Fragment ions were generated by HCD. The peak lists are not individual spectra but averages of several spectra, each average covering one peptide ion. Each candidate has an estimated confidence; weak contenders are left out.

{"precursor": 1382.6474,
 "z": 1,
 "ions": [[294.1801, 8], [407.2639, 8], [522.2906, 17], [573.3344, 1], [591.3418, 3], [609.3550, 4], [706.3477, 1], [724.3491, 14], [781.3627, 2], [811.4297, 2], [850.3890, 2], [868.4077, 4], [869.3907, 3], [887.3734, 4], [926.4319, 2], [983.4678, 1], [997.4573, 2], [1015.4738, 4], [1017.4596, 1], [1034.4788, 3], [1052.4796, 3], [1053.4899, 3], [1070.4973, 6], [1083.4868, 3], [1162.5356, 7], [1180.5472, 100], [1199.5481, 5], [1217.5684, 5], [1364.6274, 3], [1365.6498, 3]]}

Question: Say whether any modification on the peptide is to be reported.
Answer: No modifications to list.

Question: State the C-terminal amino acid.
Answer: Phenylalanine [F].

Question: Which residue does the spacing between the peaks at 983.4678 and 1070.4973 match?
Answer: Delta = 87.0295; match: serine (S) (residue mass 87.0320).

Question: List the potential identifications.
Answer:
- TTPPVLDSDGSFF (prob. 0.99)

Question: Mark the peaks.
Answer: internal-PPV (294.1801), internal-PPVL (407.2639), internal-PPVLD (522.2906), b6-H2O (591.3418), b6 (609.3550), b8 (811.4297), y8 (887.3734), b9 (926.4319), b10 (983.4678), b11-H2O (1052.4796), b11-H2O iso1 (1053.4899), b11 (1070.4973), y10 (1083.4868), y11-H2O (1162.5356), y11 (1180.5472), b12-H2O (1199.5481), b12 (1217.5684), prec-H2O (1364.6274), prec-H2O iso1 (1365.6498)

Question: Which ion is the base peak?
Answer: Peak at m/z 1180.5472, assigned y11: the last 11 residues (PPVLDSDGSFF), charge 1+.